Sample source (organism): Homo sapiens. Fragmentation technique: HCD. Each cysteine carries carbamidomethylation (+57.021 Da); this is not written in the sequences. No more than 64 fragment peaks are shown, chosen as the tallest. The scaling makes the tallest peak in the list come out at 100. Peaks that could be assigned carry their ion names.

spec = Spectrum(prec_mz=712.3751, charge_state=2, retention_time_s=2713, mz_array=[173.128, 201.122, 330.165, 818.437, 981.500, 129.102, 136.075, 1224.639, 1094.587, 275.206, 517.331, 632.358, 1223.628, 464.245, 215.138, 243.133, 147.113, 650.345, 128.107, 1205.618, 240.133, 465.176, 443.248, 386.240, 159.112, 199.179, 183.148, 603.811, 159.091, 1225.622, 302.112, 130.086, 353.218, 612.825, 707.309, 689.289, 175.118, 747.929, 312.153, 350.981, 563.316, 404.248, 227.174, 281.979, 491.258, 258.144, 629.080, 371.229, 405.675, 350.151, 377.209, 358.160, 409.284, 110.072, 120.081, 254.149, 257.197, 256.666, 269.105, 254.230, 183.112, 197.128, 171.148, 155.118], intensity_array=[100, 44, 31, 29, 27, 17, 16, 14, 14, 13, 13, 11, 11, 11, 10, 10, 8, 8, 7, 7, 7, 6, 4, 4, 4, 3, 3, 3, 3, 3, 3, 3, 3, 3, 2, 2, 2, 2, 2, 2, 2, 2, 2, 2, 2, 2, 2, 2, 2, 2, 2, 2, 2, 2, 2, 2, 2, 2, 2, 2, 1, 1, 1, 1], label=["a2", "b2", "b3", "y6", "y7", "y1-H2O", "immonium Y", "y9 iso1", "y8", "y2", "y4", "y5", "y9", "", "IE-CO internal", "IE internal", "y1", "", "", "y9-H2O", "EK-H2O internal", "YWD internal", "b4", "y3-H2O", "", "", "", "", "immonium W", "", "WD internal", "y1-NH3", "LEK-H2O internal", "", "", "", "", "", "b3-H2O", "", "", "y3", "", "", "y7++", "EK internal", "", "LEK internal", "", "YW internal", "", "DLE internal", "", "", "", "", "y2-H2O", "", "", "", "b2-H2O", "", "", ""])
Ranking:
#1 SIELYWDLEKK	99%
Mods: none
Calculated monoisotopic mass: 1422.7395 Da
Intensity explained: 84%
Bonds covered: 9 of 10
From protein: Fibronectin type 3 and ankyrin repeat domains protein 1 (FANK1, Q8TC84)
Residues: 24-34
Taxon: Homo sapiens
Measured neutral mass: 1422.736 Da
Residues the ladder does not order: S1-I2